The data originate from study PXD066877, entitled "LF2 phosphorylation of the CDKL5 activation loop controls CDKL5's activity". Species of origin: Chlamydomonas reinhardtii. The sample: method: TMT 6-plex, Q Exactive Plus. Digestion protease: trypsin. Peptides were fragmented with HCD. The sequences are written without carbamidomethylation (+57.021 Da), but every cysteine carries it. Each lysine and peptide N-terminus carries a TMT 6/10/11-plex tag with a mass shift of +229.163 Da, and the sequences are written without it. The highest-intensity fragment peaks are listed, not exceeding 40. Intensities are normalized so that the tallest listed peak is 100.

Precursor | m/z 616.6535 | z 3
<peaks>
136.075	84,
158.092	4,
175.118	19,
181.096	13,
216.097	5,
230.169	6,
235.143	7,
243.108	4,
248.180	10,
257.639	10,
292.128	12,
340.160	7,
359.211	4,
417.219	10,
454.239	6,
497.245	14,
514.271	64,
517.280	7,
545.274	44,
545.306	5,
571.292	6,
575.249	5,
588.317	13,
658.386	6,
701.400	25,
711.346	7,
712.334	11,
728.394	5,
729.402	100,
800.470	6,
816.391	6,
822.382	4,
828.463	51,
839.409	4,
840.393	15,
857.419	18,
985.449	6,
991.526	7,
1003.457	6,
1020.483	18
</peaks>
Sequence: EGEAIVYQNTPGGQR, 0.99
Modified residues: only the fixed ones; Monoisotopic mass: 1846.9376 Da; Precursor mass error: +0.6 ppm; Order not fixed by the main ion series: G2-E3, A4-I5, Q8-T10, G12-Q14
Marked peaks:
m/z 136.075: Y immonium
m/z 158.092: y1-NH3
m/z 175.118: y1
m/z 216.097: int(NT)
m/z 230.169: intact tag
m/z 243.108: int(QN)
m/z 257.639: y5++
m/z 292.128: int(YQ)
m/z 340.160: int(PGGQ)
m/z 359.211: b1
m/z 417.219: y4
m/z 497.245: y5-NH3
m/z 514.271: y5
m/z 517.280: a3
m/z 545.274: b3
m/z 701.400: a5
m/z 711.346: y7-H2O
m/z 712.334: y7-NH3
m/z 729.402: b5
m/z 800.470: a6
m/z 828.463: b6
m/z 839.409: y8-H2O
m/z 840.393: y8-NH3
m/z 857.419: y8
m/z 991.526: b7
m/z 1003.457: y9-NH3
m/z 1020.483: y9